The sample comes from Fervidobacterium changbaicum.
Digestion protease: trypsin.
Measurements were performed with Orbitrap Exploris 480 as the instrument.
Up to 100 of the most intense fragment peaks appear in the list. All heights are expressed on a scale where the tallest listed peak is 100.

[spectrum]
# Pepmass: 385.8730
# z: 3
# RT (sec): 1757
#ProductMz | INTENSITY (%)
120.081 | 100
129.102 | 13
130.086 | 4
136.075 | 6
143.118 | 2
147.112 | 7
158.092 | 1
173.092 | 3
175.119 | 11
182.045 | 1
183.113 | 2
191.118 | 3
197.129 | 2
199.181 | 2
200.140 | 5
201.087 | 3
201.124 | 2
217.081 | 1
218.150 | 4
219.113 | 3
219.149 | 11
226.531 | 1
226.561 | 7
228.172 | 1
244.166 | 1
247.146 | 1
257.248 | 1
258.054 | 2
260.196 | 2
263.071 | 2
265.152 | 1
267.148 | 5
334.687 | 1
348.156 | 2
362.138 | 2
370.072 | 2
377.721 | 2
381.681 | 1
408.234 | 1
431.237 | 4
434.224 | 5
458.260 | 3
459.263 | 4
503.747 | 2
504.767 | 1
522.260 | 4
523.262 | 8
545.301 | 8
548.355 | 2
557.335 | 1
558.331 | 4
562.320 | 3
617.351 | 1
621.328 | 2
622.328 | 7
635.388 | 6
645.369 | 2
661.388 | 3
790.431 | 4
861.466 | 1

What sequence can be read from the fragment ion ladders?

The precursor appears at m/z 385.8730 with charge 3+; its neutral mass is 1154.597 Da.

y ladder, starting at 19.018 for water plus a proton, read from the C-terminus:
y1 147.112: +128.094 = K
y2 218.150: +71.038 = A
y4 434.224: +216.074 = a gap that may be D + T, or E + S (this step gives no order)
y5 562.320: +128.096 = K
y6 661.388: +99.068 = V
y7 790.431: +129.043 = E
y8 861.466: +71.035 = A
MH+ - last y ion: 294.14 = a gap consistent with F + F

The steps fix [294.14]AEVK[216.074]AK, where a mass stands for residues that they leave open.

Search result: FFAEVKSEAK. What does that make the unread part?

- FF: calculated 294.137, observed 294.14
- SE: calculated 216.075, observed 216.074
Its calculated mass is 1154.597 Da, and the precursor gives 1154.597.

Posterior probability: 99%
Peak labels:
120.081: Imm-F
129.102: y1-H2O
130.086: y1-NH3
147.112: y1
173.092: int(AE-CO)
191.118: int(FA-CO)
200.140: y2-H2O
201.087: int(AE)
201.124: y2-NH3
217.081: int(SE)
218.150: y2
219.113: int(FA)
228.172: int(VK)
267.148: a2
348.156: int(FAE)
431.237: y8++
434.224: y4
504.767: y9++
562.320: y5
661.388: y6
790.431: y7
861.466: y8